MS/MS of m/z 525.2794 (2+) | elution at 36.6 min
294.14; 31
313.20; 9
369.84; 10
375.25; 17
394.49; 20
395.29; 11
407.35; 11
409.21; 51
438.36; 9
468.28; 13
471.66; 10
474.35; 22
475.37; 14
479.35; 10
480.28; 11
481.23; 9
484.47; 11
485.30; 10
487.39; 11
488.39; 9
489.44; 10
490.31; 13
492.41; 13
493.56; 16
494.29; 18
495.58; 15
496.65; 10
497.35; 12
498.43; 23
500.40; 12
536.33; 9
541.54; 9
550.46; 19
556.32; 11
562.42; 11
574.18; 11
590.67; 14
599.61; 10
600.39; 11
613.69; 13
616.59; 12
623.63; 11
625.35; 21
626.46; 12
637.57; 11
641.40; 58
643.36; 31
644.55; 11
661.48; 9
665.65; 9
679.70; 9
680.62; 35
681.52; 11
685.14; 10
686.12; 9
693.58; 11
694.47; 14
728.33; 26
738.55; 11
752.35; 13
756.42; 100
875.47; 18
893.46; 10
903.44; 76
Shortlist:
  RHDFSLFK | confident
Mass error: -1.1 ppm
Intensity explained: 39%
Cleavages seen: 6 of 7
Neutral mass: 1048.544 Da
Fragment ions: 294.14: b2 or y2 | 407.35: y3 | 409.21: b3 | 494.29: y4 | 556.32: b4 | 641.40: y5 | 643.36: b5 | 644.55: b5 13C | 756.42: y6 | 875.47: y7-H2O or a7 | 893.46: y7 | 903.44: b7

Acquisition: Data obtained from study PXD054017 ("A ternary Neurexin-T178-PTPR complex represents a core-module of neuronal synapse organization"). The study covers Mus musculus and Rattus norvegicus. The sample: material: brain membrane fraction; genotype: NRX3 knockout; treatment: affinity purification with anti-NRX3; method: Orbitrap Elite, CID top10. For digestion, trypsin was used. Peptide fragmentation: CID. MS2 resolution: low (0.5 m/z tolerance).